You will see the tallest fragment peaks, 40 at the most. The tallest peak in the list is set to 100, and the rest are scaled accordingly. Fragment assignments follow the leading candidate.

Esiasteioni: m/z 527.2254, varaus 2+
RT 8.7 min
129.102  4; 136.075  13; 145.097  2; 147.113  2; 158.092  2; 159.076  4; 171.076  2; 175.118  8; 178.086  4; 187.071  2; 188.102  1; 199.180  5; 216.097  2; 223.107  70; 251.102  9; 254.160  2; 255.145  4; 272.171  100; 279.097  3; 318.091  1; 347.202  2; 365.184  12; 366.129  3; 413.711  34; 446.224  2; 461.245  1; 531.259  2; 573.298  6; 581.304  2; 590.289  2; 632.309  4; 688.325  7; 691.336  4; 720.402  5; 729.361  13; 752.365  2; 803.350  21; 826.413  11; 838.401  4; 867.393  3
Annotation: y1 at 175.118, y2 at 272.171, y5 at 573.298, y6 at 688.325, y7 at 803.350, b2 at 251.102, b3 at 366.129, y1-NH3 at 158.092, y2-H2O at 254.160, y2-NH3 at 255.145, a2 at 223.107, YN[+0.9840] internal at 279.097, N[+0.9840]DS internal at 318.091, immonium Y at 136.075
Match: SYN[+0.9840]DSVDPR
P(correct): 99%
Elemental formula: C43H64N12O19
Share of listed intensity explained: 66%
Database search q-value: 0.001
Protein's organism: Homo sapiens
Precursor neutral mass: 1052.436 Da
Stretches of unproven order: S1-Y2, S5-D7

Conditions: Proteolytic enzyme: trypsin. MS/MS acquired on LTQ Orbitrap Velos.